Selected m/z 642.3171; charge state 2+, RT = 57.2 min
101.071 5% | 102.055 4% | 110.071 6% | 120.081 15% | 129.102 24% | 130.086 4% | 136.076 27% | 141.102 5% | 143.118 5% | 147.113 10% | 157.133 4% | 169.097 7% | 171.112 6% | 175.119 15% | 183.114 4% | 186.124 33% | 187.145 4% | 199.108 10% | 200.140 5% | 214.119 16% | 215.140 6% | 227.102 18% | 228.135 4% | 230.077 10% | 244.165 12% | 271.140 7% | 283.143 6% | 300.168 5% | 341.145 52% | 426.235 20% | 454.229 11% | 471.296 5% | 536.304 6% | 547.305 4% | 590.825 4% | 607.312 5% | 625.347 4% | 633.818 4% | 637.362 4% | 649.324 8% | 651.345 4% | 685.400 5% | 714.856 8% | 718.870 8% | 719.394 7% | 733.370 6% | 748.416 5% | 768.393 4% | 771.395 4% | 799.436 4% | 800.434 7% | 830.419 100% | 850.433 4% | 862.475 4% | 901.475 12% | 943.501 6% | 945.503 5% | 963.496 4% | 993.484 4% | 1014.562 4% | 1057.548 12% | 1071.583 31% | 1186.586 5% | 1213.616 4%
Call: PENIPGEIVC[Carbamidomethyl]R - very likely, 90%
Modifications: carbamidomethylation on C10
Elemental formula: C54H90N16O18S
Precursor error: -11.2 ppm
Backbone bonds with an ion: 8 of 10
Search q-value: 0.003
Cleavage: one end was not made by the enzyme
Peaks accounted for: y1 +R at 175.119, y4 +IVC[Carbamidomethyl] at 547.305, y6 +GE at 733.370, y7 +P at 830.419, y8 +I at 943.501, y9 +N at 1057.548, y10 +E at 1186.586, b2 +PE at 227.102, b3 +N at 341.145, b4 +I at 454.229, b8 at 850.433, a2 at 199.108, a4 at 426.235, p-NH3²⁺ at 633.818, imm E at 102.055

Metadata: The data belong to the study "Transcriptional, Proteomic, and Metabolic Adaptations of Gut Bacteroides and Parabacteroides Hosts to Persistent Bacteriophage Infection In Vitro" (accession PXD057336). The enzyme used for digestion was trypsin. The instrument in this experiment was Orbitrap Exploris 480; ions were fragmented by HCD.